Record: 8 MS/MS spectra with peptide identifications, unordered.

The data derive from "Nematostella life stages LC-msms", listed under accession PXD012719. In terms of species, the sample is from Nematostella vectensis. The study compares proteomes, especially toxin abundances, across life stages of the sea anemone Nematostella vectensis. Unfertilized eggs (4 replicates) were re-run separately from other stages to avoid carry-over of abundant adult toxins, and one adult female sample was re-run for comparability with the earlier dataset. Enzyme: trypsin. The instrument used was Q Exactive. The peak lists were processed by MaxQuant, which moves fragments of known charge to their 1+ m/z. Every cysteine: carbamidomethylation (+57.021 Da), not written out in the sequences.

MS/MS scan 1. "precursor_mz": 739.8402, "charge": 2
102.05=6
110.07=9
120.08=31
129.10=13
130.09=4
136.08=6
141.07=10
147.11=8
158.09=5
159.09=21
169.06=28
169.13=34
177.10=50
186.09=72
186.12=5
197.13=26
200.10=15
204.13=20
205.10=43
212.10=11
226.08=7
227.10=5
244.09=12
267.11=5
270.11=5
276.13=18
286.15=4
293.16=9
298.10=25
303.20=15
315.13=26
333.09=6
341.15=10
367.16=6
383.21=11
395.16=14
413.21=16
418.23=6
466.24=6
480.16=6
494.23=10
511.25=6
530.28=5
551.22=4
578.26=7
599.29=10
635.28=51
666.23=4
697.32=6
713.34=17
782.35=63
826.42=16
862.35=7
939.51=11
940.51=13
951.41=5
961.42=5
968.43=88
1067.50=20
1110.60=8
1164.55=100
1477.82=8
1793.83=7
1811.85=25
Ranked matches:
  ANEPVWFGCDVGK (confident, 99%)
Cleavages seen: 11 of 12
Measured neutral mass: 1477.666 Da
Order not shown by the fragments: A1-N2
Peak labels:
102.05=6 immonium E
110.07=9 ?
120.08=31 immonium F
129.10=13 y1-H2O+
130.09=4 y1-NH3+
136.08=6 ?
141.07=10 ?
147.11=8 y1+
158.09=5 a2+
159.09=21 immonium W
169.06=28 b2-NH3+
169.13=34 int. PV-CO
177.10=50 int. FG-CO
186.09=72 b2+
186.12=5 y2-H2O+
197.13=26 int. PV
200.10=15 ?
204.13=20 y2+
205.10=43 int. FG
212.10=11 ?
226.08=7 int. NE-H2O
227.10=5 int. EP
244.09=12 int. NE
267.11=5 ?
270.11=5 ?
276.13=18 ?
286.15=4 int. VW
293.16=9 ?
298.10=25 b3-NH3+
303.20=15 y3+
315.13=26 b3+
333.09=6 int. GCD
341.15=10 int. NEP
367.16=6 ?
383.21=11 int. PVW
395.16=14 b4-NH3+
413.21=16 ?
418.23=6 y4+
466.24=6 ?
480.16=6 int. FGCD
494.23=10 ?
511.25=6 b5+
530.28=5 int. PVWF
551.22=4 ?
578.26=7 y5+
599.29=10 ?
635.28=51 y6+
666.23=4 ?
697.32=6 b6+
713.34=17 ?
782.35=63 y7+
826.42=16 ?
862.35=7 ?
939.51=11 ?
940.51=13 ?
951.41=5 y8-NH3+
961.42=5 ?
968.43=88 y8+
1067.50=20 y9+
1110.60=8 ?
1164.55=100 y10+
1477.82=8 ?
1793.83=7 ?
1811.85=25 ?

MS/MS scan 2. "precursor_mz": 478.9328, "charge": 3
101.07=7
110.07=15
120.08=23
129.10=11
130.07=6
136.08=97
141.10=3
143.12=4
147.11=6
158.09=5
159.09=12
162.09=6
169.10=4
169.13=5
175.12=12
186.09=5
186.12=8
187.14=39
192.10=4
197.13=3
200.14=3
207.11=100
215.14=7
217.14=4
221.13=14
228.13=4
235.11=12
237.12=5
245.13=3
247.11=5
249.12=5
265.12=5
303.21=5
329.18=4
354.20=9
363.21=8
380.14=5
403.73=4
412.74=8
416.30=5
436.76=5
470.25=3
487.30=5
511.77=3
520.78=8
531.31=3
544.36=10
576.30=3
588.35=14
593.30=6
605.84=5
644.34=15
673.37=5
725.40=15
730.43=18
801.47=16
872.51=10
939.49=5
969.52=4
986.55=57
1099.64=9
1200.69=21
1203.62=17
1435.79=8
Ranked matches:
  AYTINAAWQLRK (confident, 99%)
Cleavages seen: 10 of 11
Measured neutral mass: 1433.777 Da
Order not shown by the fragments: A1-Y2
Peak labels:
101.07=7 immonium Q
110.07=15 ?
120.08=23 ?
129.10=11 y1-H2O+
130.07=6 ?
136.08=97 immonium Y
141.10=3 ?
143.12=4 ?
147.11=6 y1+
158.09=5 int. NA-CO
159.09=12 immonium W
162.09=6 ?
169.10=4 ?
169.13=5 ?
175.12=12 ?
186.09=5 int. NA
186.12=8 ?
187.14=39 int. TI-CO
192.10=4 ?
197.13=3 int. TI-H2O
200.14=3 y3-NH3++
207.11=100 a2+
215.14=7 int. TI
217.14=4 ?
221.13=14 ?
228.13=4 int. IN
235.11=12 b2+
237.12=5 int. YT-CO
245.13=3 ?
247.11=5 int. YT-H2O
249.12=5 ?
265.12=5 int. YT
303.21=5 y2+
329.18=4 int. TIN
354.20=9 ?
363.21=8 ?
380.14=5 ?
403.73=4 ?
412.74=8 ?
416.30=5 y3+
436.76=5 y7++
470.25=3 ?
487.30=5 ?
511.77=3 ?
520.78=8 ?
531.31=3 ?
544.36=10 y4+
576.30=3 ?
588.35=14 ?
593.30=6 ?
605.84=5 ?
644.34=15 ?
673.37=5 y11-H2O++
725.40=15 ?
730.43=18 y5+
801.47=16 y6+
872.51=10 y7+
939.49=5 ?
969.52=4 y8-NH3+
986.55=57 y8+
1099.64=9 y9+
1200.69=21 y10+
1203.62=17 ?
1435.79=8 ?

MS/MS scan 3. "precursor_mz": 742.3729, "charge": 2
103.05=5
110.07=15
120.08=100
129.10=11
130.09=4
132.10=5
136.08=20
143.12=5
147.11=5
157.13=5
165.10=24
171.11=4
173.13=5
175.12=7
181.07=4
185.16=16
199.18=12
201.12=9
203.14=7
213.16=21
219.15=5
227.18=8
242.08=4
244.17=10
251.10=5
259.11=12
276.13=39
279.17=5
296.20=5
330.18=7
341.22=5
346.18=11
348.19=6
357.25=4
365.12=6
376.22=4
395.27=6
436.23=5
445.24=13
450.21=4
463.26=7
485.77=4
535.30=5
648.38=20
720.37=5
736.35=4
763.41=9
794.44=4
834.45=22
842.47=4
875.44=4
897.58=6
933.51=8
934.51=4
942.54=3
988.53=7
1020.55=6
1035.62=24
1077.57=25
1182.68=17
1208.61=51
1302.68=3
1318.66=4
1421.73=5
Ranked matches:
  FQMGSVADLVNFR (confident, 99%)
Cleavages seen: 10 of 12
Measured neutral mass: 1482.731 Da
Order not shown by the fragments: F1-Q2, N11-F12
Peak labels:
103.05=5 ?
110.07=15 ?
120.08=100 immonium F
129.10=11 ?
130.09=4 ?
132.10=5 ?
136.08=20 ?
143.12=5 int. VA-CO
147.11=5 ?
157.13=5 ?
165.10=24 ?
171.11=4 int. VA
173.13=5 ?
175.12=7 y1+
181.07=4 ?
185.16=16 int. LV-CO
199.18=12 ?
201.12=9 ?
203.14=7 ?
213.16=21 int. LV
219.15=5 ?
227.18=8 ?
242.08=4 ?
244.17=10 ?
251.10=5 ?
259.11=12 b2-NH3+
276.13=39 b2+
279.17=5 ?
296.20=5 ?
330.18=7 ?
341.22=5 ?
346.18=11 ?
348.19=6 ?
357.25=4 ?
365.12=6 ?
376.22=4 ?
395.27=6 ?
436.23=5 y3+
445.24=13 ?
450.21=4 ?
463.26=7 ?
485.77=4 ?
535.30=5 y4+
648.38=20 y5+
720.37=5 ?
736.35=4 ?
763.41=9 y6+
794.44=4 ?
834.45=22 y7+
842.47=4 ?
875.44=4 ?
897.58=6 ?
933.51=8 y8+
934.51=4 ?
942.54=3 ?
988.53=7 ?
1020.55=6 y9+
1035.62=24 ?
1077.57=25 y10+
1182.68=17 ?
1208.61=51 y11+
1302.68=3 ?
1318.66=4 y12-H2O+
1421.73=5 ?

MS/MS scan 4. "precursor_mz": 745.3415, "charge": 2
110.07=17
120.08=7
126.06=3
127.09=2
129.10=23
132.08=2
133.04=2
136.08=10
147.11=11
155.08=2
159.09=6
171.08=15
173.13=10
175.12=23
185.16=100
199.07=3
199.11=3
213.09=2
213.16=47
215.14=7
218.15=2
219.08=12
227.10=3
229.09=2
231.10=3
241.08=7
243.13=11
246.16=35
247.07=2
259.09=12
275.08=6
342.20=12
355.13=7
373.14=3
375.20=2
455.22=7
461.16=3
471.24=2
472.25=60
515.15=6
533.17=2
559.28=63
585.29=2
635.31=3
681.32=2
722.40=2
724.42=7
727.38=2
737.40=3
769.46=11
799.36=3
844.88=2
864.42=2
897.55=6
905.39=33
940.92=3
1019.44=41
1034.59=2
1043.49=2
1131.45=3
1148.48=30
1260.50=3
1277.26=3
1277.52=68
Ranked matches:
  VIEENCWSPEAR (confident, 99%)
Cleavages seen: 9 of 11
Measured neutral mass: 1488.668 Da
Order not shown by the fragments: V1-I2, C6-W7
Peak labels:
110.07=17 ?
120.08=7 ?
126.06=3 ?
127.09=2 ?
129.10=23 ?
132.08=2 ?
133.04=2 immonium C(cam)
136.08=10 ?
147.11=11 ?
155.08=2 ?
159.09=6 immonium W
171.08=15 ?
173.13=10 ?
175.12=23 y1+
185.16=100 a2+
199.07=3 ?
199.11=3 int. PE-CO
213.09=2 ?
213.16=47 b2+
215.14=7 int. IE-CO
218.15=2 ?
219.08=12 ?
227.10=3 int. PE
229.09=2 ?
231.10=3 int. EE-CO
241.08=7 int. EE-H2O
243.13=11 int. IE
246.16=35 y2+
247.07=2 ?
259.09=12 int. EE
275.08=6 int. NC
342.20=12 b3+
355.13=7 int. EEN-H2O
373.14=3 int. EEN
375.20=2 y3+
455.22=7 y4-NH3+
461.16=3 ?
471.24=2 b4+
472.25=60 y4+
515.15=6 ?
533.17=2 int. EENC
559.28=63 y5+
585.29=2 b5+
635.31=3 ?
681.32=2 ?
722.40=2 ?
724.42=7 ?
727.38=2 ?
737.40=3 ?
769.46=11 ?
799.36=3 ?
844.88=2 ?
864.42=2 ?
897.55=6 ?
905.39=33 y7+
940.92=3 ?
1019.44=41 y8+
1034.59=2 ?
1043.49=2 ?
1131.45=3 y9-NH3+
1148.48=30 y9+
1260.50=3 y10-NH3+
1277.26=3 ?
1277.52=68 y10+

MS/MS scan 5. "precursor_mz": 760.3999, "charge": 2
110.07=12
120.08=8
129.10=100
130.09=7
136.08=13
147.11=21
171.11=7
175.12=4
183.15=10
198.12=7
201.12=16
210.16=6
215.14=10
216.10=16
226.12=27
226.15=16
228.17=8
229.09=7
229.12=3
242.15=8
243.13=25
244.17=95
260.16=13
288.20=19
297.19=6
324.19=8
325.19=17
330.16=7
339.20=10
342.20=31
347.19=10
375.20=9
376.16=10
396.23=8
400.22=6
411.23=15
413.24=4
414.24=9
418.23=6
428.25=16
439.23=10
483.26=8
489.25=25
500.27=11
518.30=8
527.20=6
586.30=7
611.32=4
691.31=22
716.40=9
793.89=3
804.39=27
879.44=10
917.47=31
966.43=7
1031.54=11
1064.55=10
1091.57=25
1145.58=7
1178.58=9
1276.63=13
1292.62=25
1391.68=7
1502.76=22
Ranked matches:
  KVNNFLLSDNMPK (confident, 99%)
Cleavages seen: 11 of 12
Measured neutral mass: 1518.785 Da
Order not shown by the fragments: S8-D9
Peak labels:
110.07=12 ?
120.08=8 immonium F
129.10=100 y1-H2O+
130.09=7 y1-NH3+
136.08=13 ?
147.11=21 y1+
171.11=7 ?
175.12=4 ?
183.15=10 ?
198.12=7 ?
201.12=16 int. LS
210.16=6 b2-H2O+
215.14=10 ?
216.10=16 ?
226.12=27 ?
226.15=16 y2-H2O+
228.17=8 b2+
229.09=7 int. NN
229.12=3 ?
242.15=8 ?
243.13=25 ?
244.17=95 y2+
260.16=13 ?
288.20=19 ?
297.19=6 ?
324.19=8 ?
325.19=17 b3-NH3+
330.16=7 ?
339.20=10 ?
342.20=31 ?
347.19=10 ?
375.20=9 y3+
376.16=10 int. NNF
396.23=8 ?
400.22=6 ?
411.23=15 ?
413.24=4 ?
414.24=9 ?
418.23=6 ?
428.25=16 ?
439.23=10 b4-NH3+
483.26=8 ?
489.25=25 y4+
500.27=11 ?
518.30=8 ?
527.20=6 ?
586.30=7 b5-NH3+
611.32=4 ?
691.31=22 y6+
716.40=9 b6+
793.89=3 ?
804.39=27 y7+
879.44=10 ?
917.47=31 y8+
966.43=7 ?
1031.54=11 b9+
1064.55=10 y9+
1091.57=25 ?
1145.58=7 b10+
1178.58=9 y10+
1276.63=13 b11+
1292.62=25 y11+
1391.68=7 y12+
1502.76=22 ?

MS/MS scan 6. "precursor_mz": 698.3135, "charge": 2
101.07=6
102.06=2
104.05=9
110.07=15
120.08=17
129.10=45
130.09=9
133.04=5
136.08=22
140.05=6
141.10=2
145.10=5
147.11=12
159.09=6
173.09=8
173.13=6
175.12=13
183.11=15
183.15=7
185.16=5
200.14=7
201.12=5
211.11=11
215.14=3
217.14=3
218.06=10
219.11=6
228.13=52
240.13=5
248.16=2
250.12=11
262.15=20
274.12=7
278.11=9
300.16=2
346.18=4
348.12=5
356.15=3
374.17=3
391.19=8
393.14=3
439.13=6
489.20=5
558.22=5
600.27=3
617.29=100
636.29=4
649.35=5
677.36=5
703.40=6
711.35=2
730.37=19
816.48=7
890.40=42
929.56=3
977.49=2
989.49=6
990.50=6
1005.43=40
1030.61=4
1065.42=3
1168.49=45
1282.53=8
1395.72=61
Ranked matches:
  INYDCLPEESR (confident, 99%)
Cleavages seen: 9 of 10
Measured neutral mass: 1394.612 Da
Order not shown by the fragments: P7-E8
Peak labels:
101.07=6 ?
102.06=2 immonium E
104.05=9 ?
110.07=15 ?
120.08=17 ?
129.10=45 ?
130.09=9 ?
133.04=5 immonium C(cam)
136.08=22 immonium Y
140.05=6 ?
141.10=2 ?
145.10=5 ?
147.11=12 ?
159.09=6 ?
173.09=8 ?
173.13=6 ?
175.12=13 y1+
183.11=15 ?
183.15=7 ?
185.16=5 ?
200.14=7 a2+
201.12=5 ?
211.11=11 b2-NH3+
215.14=3 ?
217.14=3 ?
218.06=10 ?
219.11=6 ?
228.13=52 b2+
240.13=5 ?
248.16=2 ?
250.12=11 int. NY-CO
262.15=20 y2+
274.12=7 int. CL
278.11=9 int. NY
300.16=2 ?
346.18=4 ?
348.12=5 ?
356.15=3 int. PEE
374.17=3 b3-NH3+
391.19=8 b3+
393.14=3 int. NYD
439.13=6 int. YDC
489.20=5 b4-NH3+
558.22=5 ?
600.27=3 ?
617.29=100 y5+
636.29=4 ?
649.35=5 ?
677.36=5 ?
703.40=6 ?
711.35=2 ?
730.37=19 y6+
816.48=7 ?
890.40=42 y7+
929.56=3 ?
977.49=2 ?
989.49=6 ?
990.50=6 ?
1005.43=40 b8+
1030.61=4 ?
1065.42=3 ?
1168.49=45 y9+
1282.53=8 y10+
1395.72=61 ?

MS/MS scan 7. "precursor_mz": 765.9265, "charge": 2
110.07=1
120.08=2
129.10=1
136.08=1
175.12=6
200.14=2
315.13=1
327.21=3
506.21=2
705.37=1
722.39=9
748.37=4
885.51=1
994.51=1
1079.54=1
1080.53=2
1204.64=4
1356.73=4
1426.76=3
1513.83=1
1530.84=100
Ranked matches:
  VARPLPVYIMTDR (probable, 90%)
Cleavages seen: 3 of 12
Measured neutral mass: 1529.838 Da
Order not shown by the fragments: V1-R3, P4-L5, P6-D12
Peak labels:
110.07=1 ?
120.08=2 ?
129.10=1 ?
136.08=1 immonium Y
175.12=6 y1+
200.14=2 ?
315.13=1 ?
327.21=3 b3+
506.21=2 ?
705.37=1 ?
722.39=9 ?
748.37=4 ?
885.51=1 ?
994.51=1 y8+
1079.54=1 ?
1080.53=2 ?
1204.64=4 y10+
1356.73=4 b12+
1426.76=3 ?
1513.83=1 ?
1530.84=100 precursor+

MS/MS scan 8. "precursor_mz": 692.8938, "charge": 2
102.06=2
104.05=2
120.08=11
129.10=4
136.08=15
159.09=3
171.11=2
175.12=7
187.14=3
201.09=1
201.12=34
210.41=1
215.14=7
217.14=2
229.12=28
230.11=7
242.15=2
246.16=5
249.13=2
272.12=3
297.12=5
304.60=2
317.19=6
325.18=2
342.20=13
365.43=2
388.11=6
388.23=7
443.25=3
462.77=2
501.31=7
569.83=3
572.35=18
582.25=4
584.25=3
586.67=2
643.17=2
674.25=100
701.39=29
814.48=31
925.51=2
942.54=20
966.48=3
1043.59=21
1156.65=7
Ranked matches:
  DILTQLEALAAAR (confident, 99%)
Cleavages seen: 11 of 12
Measured neutral mass: 1383.773 Da
Order not shown by the fragments: D1-I2
Peak labels:
102.06=2 immonium E
104.05=2 ?
120.08=11 ?
129.10=4 ?
136.08=15 ?
159.09=3 ?
171.11=2 ?
175.12=7 y1+
187.14=3 int. LT-CO
201.09=1 int. EA
201.12=34 a2+
210.41=1 ?
215.14=7 int. LT
217.14=2 ?
229.12=28 b2+
230.11=7 int. TQ
242.15=2 int. QL
246.16=5 y2+
249.13=2 ?
272.12=3 ?
297.12=5 ?
304.60=2 ?
317.19=6 y3+
325.18=2 ?
342.20=13 b3+
365.43=2 ?
388.11=6 ?
388.23=7 y4+
443.25=3 b4+
462.77=2 y9-H2O++
501.31=7 y5+
569.83=3 y11-H2O++
572.35=18 y6+
582.25=4 ?
584.25=3 ?
586.67=2 ?
643.17=2 ?
674.25=100 ?
701.39=29 y7+
814.48=31 y8+
925.51=2 y9-NH3+
942.54=20 y9+
966.48=3 ?
1043.59=21 y10+
1156.65=7 y11+